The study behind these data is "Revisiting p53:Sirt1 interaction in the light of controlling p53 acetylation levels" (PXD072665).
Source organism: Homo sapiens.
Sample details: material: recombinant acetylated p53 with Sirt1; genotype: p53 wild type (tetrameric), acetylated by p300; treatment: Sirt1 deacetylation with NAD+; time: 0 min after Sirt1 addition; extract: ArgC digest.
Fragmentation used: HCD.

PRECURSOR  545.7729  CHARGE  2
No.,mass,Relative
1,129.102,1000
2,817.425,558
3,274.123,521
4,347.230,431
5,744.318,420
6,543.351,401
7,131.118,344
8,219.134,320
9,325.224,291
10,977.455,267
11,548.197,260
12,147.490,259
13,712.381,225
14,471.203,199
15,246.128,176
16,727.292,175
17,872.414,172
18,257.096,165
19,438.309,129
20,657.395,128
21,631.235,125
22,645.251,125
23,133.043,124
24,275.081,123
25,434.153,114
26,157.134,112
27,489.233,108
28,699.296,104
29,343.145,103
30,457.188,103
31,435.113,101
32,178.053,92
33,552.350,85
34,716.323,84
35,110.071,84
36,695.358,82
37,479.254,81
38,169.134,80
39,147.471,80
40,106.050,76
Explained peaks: 106.050 (y1 +S), 219.134 (y2 +L), 347.230 (y3 +K), 543.351 (y5 +PV), 657.395 (y6 +N), 817.425 (y7 +C[+57.0215]), 977.455 (y8 +C[+57.0215]), 489.233 (y8^2), 274.123 (b2 +LC[+57.0215]), 434.153 (b3 +C[+57.0215]), 548.197 (b4 +N), 645.251 (b5 +P), 744.318 (b6 +V), 872.414 (b7 +K), 727.292 (b6-NH3), 246.128 (a2), 716.323 (a6), 275.081 (int. C[+57.0215]N), 325.224 (int. PVK), 435.113 (int. C[+57.0215]C[+57.0215]N), 438.309 (int. PVKL), 471.203 (int. C[+57.0215]NPV), 133.043 (immonium C(cam))
Likeliest peptide: LC[+57.0215]C[+57.0215]NPVKLS
Confidence in the match: firm
Intensity explained: 63%
Bond coverage: 8 of 8
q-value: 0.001
From protein: NAD-dependent protein deacetylase sirtuin-1 (SIRT1, Q96EB6)
Position in protein: 500-508
Observed mass: 1089.531 Da
Order not shown by the fragments: none